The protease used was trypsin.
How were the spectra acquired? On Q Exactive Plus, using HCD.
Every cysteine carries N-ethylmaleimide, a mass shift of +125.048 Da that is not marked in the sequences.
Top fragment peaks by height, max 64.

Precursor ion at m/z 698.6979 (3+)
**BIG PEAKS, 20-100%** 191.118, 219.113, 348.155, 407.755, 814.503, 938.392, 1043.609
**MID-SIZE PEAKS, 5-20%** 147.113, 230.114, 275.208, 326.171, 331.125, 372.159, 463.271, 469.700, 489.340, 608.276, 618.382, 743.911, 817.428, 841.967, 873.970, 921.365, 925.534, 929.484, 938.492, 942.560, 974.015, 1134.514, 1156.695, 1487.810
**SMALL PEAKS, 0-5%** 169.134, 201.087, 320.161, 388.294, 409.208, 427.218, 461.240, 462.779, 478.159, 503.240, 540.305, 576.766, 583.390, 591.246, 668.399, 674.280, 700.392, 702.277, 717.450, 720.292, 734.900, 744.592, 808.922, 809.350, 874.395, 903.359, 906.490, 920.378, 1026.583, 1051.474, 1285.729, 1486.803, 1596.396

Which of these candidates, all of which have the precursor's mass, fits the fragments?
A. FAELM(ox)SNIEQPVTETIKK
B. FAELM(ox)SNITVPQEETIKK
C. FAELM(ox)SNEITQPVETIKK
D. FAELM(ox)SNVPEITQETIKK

C, sequence FAELM(ox)SNEITQPVETIKK. b and y ions matched in the spectrum: 20 for A, 18 for B, 26 for C and 19 for D.

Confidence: very high
Matched peaks: y7 814.50, a2 191.12, y9 1043.61, b2 219.11, b8 938.39, b3 348.16, y7^2+ 407.76, y14^2+ 817.43, y16^2+ 938.49, y15^2+ 873.97, b8-NH3 921.37, y8-NH3^2+ 463.27, y5 618.38, y13^2+ 743.91, y8-NH3 925.53, int. TQ 230.11, y17^2+ 974.02, y10 1156.70, y4 489.34, y16-H2O^2+ 929.48, y8 942.56, int. SNE 331.13, b5 608.28, y1 147.11, int. PVE 326.17, y13 iso1 1487.81, y15-CH4SO^2+ 841.97, y2 275.21, b10-H2O 1134.51, y8-H2O^2+ 462.78, int. AE 201.09, y6 717.45, b4 461.24, int. PVETI 540.31, y16-CH4SO^2+ 906.49, b7 809.35, b9 1051.47, b8-CH4SO 874.40, b8-H2O 920.38, int. PVET 427.22, y13 1486.80, y3 388.29, int. PVETIK 668.40, y12^2+ 700.39, int. M(ox)SNE 478.16, y11 1285.73, y13-H2O^2+ 734.90, a3 320.16, y14-NH3^2+ 808.92, y9-NH3 1026.58